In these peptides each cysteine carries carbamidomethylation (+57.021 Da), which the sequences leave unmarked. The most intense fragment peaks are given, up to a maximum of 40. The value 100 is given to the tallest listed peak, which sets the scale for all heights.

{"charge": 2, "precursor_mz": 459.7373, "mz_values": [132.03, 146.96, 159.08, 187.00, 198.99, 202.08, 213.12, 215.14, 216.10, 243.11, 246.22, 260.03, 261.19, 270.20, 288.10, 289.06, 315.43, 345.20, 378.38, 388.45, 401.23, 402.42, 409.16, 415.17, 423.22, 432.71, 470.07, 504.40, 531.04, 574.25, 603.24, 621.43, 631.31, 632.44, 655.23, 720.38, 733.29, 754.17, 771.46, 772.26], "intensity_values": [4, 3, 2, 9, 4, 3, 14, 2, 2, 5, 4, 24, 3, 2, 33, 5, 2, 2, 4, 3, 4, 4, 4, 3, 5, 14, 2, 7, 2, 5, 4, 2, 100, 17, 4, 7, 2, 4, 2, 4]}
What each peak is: 146.96 y1 +K, 574.25 y5, 631.31 y6 +G, 409.16 y7^2 +W, 288.10 b2 +TW, 345.20 b3 +G, 531.04 b5 +AN[+0.9840], 772.26 b7 +LQ, 270.20 b2-18, 754.17 b7-18, 260.03 a2, 159.08 imm. W, 632.44 y6+i
Best candidate: TWGAN[+0.9840]LQK
Reliability: 90%
Not ruled out: TWGANLQ[+0.9840]K, 5%
Modified residues: deamidation on N5; Chemical formula: C41H63N11O13; Precursor mass error: -0.7 ppm; Explained intensity: 62%; Cleavages seen: 5 of 7; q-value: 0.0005; Protein's organism: Bacillus subtilis

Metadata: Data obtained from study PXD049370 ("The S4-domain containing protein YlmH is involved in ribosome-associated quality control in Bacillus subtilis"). Taxon: Bacillus subtilis subsp. subtilis str. 168. Experimental condition: strain: 168; material: cells; medium: LB; extract: anti-FLAG affinity pull-down, in-gel tryptic digest. The protease used was trypsin. Mass spectrometer: Q Exactive Plus. Low-resolution MS/MS; allow 0.5 m/z on fragment masses.